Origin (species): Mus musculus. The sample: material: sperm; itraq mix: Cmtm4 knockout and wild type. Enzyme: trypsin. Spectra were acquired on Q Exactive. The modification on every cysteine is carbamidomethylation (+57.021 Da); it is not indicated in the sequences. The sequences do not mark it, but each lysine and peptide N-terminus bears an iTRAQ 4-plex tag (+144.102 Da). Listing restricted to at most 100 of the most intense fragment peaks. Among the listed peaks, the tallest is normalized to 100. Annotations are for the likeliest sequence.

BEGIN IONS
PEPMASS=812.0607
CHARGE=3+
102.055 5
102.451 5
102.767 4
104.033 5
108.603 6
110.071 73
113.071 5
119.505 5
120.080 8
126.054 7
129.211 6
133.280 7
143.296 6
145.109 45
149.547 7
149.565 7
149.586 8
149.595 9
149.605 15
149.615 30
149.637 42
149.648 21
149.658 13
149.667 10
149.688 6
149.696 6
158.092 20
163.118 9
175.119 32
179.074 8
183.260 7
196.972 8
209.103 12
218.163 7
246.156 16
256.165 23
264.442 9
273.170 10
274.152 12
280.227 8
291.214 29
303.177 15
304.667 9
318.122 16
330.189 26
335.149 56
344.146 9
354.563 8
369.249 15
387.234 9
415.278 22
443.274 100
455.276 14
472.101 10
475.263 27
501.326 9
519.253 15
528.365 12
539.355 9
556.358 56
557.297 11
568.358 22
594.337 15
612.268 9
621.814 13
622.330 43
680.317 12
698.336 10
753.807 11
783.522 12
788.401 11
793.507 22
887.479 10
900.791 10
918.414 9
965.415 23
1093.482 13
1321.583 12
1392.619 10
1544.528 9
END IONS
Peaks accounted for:
  102.055 immonium E
  110.071 immonium H
  120.080 immonium F
  145.109 whole tag
  158.092 y_1-17
  175.119 y_1
  218.163 a_1
  246.156 b_1
  303.177 y_3
  475.263 b_3
  519.253 y_5
  557.297 b_9(2+)
  594.337 a_4
  621.814 b_10(2+)
  622.330 b_4
  788.401 b_6-18
  887.479 b_7-18
  965.415 y_9
  1093.482 y_10
  1321.583 y_12
  1392.619 y_13
ID: TTQFPSVHAEVQSEETSEGAR 0.99
Chemical formula: C99[13C]3H160N29[15N]O39; Calculated monoisotopic mass: 2433.1530 Da; Matched intensity: 33%; Species: Mus musculus; Neutral mass: 2433.160 Da